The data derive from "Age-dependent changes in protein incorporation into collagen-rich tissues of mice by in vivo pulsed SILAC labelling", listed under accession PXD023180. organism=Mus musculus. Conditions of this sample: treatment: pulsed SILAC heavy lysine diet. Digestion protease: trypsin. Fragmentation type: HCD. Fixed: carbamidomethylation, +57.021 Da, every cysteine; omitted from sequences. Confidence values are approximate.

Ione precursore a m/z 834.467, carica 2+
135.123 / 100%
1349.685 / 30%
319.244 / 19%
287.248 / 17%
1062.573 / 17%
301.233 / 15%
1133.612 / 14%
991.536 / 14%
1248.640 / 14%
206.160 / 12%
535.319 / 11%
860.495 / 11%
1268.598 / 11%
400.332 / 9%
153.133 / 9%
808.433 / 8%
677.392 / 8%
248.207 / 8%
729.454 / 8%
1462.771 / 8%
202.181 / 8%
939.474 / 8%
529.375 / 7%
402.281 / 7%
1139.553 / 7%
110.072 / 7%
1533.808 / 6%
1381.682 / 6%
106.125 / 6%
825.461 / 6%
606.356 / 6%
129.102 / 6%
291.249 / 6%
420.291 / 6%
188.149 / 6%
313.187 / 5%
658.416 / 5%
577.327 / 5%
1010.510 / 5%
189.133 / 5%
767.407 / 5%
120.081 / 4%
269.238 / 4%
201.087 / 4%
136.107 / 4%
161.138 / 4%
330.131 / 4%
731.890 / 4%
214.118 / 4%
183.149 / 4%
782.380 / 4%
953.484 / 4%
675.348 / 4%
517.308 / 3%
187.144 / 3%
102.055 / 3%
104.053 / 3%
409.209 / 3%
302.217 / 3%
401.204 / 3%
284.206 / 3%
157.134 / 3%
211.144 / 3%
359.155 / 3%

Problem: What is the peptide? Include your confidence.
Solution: K[+6.0201]AITDAAMMAEELK[+6.0201]K[+6.0201] - very high

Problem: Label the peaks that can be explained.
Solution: 102.055 [imm. E]; 104.053 [imm. M]; 135.123 [y1-H2O]; 136.107 [y1-NH3]; 153.133 [y1]; 188.149 [b2-H2O]; 189.133 [b2-NH3]; 201.087 [AE internal]; 206.160 [b2]; 248.207 [LK[+6.0201] internal]; 269.238 [y2-H2O]; 287.248 [y2]; 291.249 [a3]; 301.233 [b3-H2O]; 302.217 [b3-NH3]; 319.244 [b3]; 330.131 [AEE internal]; 359.155 [TDAA internal]; 400.332 [y3]; 401.204 [AITD internal]; 402.281 [b4-H2O]; 420.291 [b4]; 517.308 [b5-H2O]; 529.375 [y4]; 535.319 [b5]; 606.356 [b6]; 658.416 [y5]; 675.348 [y12^2+]; 677.392 [b7]; 729.454 [y6]; 731.890 [y13^2+]; 767.407 [y14^2+]; 808.433 [b8]; 825.461 [precursor-H2O^2+]; 860.495 [y7]; 939.474 [b9]; 991.536 [y8]; 1010.510 [b10]; 1062.573 [y9]; 1133.612 [y10]; 1139.553 [b11]; 1248.640 [y11]; 1268.598 [b12]; 1349.685 [y12]; 1381.682 [b13]; 1462.771 [y13]; 1533.808 [y14]

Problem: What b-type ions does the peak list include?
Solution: b2, b3, b4, b5, b6, b7, b8, b9, b10, b11, b12 and b13.

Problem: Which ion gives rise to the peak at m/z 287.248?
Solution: m/z: 287.248 | Ion: y2 | Description: the last 2 residues (KK), charge 1+

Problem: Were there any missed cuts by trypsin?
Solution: None were missed.